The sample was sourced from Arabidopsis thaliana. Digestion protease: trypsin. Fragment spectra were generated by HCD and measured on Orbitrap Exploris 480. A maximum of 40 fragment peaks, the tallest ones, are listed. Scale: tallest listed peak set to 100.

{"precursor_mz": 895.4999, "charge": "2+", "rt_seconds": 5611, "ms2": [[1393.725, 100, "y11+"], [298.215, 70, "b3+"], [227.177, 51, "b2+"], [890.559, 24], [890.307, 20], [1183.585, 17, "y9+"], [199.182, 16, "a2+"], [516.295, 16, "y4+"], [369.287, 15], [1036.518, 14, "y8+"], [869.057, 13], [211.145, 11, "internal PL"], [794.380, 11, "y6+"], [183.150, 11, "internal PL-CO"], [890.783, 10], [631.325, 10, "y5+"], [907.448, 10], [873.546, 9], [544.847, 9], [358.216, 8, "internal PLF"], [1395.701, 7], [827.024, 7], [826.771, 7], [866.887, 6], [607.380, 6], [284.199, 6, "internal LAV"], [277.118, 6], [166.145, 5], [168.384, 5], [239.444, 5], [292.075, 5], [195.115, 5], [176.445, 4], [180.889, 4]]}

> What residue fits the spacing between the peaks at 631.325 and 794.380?
The gap amounts to 163.055; the matching residue is tyrosine (Y) at residue mass 163.063.

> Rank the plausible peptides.
LLAVPLFELYDNVQR
Confidence: 0.99

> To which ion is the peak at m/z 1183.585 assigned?
At m/z 1183.585 the ion is y9+, which denotes the last 9 residues (FELYDNVQR), charge 1+.